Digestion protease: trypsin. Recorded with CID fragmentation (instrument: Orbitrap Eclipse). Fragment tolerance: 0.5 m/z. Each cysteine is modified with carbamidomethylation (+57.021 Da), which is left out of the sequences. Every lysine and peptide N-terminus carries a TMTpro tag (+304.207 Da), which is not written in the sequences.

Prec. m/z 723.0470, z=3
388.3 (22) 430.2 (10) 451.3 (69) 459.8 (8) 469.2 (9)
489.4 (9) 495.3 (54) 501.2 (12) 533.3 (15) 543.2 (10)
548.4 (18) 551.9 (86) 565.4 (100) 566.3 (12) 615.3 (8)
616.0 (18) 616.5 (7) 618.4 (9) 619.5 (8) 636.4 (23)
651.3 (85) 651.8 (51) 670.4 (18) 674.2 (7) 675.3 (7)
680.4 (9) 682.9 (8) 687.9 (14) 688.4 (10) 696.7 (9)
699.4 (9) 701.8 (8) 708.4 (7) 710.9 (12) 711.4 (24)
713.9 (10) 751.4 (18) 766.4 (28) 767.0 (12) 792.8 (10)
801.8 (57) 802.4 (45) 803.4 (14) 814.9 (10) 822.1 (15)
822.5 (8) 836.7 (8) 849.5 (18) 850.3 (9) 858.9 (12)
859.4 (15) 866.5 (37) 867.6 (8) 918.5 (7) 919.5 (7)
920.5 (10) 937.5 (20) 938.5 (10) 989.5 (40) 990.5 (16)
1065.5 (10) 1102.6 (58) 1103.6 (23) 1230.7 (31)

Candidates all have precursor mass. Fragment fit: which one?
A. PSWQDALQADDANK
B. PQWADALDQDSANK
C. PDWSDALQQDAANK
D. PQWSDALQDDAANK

Best fit: A
b and y ions that find a matching peak: 17 for A, 3 for B, 4 for C and 14 for D.

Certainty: almost certain
Peaks accounted for: {"y1": 451.3, "b2": 489.4, "b6²⁺": 495.3, "y7²⁺": 533.3, "y2-NH3": 548.4, "b7²⁺": 551.9, "y2": 565.4, "y2 M+1": 566.3, "b8²⁺": 616.0, "y3-H2O": 618.4, "y3": 636.4, "b9²⁺": 651.3, "b3": 675.3, "y10²⁺": 682.9, "y4": 751.4, "b11²⁺": 766.4, "b12²⁺": 801.8, "y5-NH3": 849.5, "y5-NH3 M+1": 850.3, "b13²⁺": 859.4, "y5": 866.5, "y5 M+1": 867.6, "b5": 918.5, "y6-H2O": 919.5, "y6-NH3": 920.5, "y6": 937.5, "y6 M+1": 938.5, "b6": 989.5, "b6 M+1": 990.5, "y7": 1065.5, "b7": 1102.6, "b7 M+1": 1103.6, "b8": 1230.7}